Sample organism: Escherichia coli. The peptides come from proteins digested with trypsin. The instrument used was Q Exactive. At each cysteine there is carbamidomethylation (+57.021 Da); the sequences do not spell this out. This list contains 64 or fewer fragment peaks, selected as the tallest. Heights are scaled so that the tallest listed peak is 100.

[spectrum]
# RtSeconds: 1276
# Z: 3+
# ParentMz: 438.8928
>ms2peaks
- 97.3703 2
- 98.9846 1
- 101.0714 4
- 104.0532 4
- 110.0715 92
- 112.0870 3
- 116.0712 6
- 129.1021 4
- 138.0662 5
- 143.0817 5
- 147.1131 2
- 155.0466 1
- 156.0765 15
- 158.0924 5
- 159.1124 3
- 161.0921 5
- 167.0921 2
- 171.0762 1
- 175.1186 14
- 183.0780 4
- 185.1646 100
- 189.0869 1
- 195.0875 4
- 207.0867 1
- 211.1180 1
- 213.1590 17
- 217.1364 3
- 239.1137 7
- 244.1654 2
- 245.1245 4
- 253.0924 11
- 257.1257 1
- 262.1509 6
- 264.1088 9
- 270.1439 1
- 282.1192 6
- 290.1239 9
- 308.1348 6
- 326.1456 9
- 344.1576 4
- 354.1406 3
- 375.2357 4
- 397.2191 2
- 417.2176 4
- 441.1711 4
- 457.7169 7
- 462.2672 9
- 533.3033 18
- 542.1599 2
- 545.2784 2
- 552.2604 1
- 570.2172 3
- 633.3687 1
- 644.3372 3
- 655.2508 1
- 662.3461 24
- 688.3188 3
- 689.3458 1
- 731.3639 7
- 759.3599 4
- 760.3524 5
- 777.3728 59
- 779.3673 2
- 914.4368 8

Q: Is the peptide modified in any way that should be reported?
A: Yes, this peptide has deamidation on N6.

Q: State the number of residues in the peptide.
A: It contains 12 residues.

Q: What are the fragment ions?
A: 175.1186: y1 +R; 262.1509: y2 +S; 375.2357: y3 +L; 462.2672: y4 +S; 533.3033: y5 +A; 662.3461: y6 +E; 777.3728: y7 +N[Deamidated]; 914.4368: y8 +H; 457.7169: y8^2; 213.1590: b2 +LV; 158.0924: y1-NH3; 245.1245: y2-NH3; 644.3372: y6-H2O; 759.3599: y7-H2O; 760.3524: y7-NH3; 185.1646: a2; 161.0921: int ST-CO; 171.0762: int ST-H2O; 189.0869: int ST; 211.1180: int TH-CO; 239.1137: int TH; 253.0924: int HN[Deamidated]; 308.1348: int STH-H2O; 326.1456: int STH; 354.1406: int THN[Deamidated]; 441.1711: int STHN[Deamidated]; 110.0715: imm(H); 112.0870: imm(R-NH3)

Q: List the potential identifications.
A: LVSTHN[Deamidated]EASLSR
Reliability: near certain

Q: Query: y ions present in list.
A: y1, y2, y3, y4, y5, y6, y7 and y8.

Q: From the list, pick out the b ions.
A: b2.

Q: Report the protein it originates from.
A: Bifunctional protein PutA (putA, P09546), residues 219 to 230.

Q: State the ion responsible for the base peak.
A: That's a2 at m/z 185.1646, in other words the first 2 residues (LV), charge 1+, minus CO.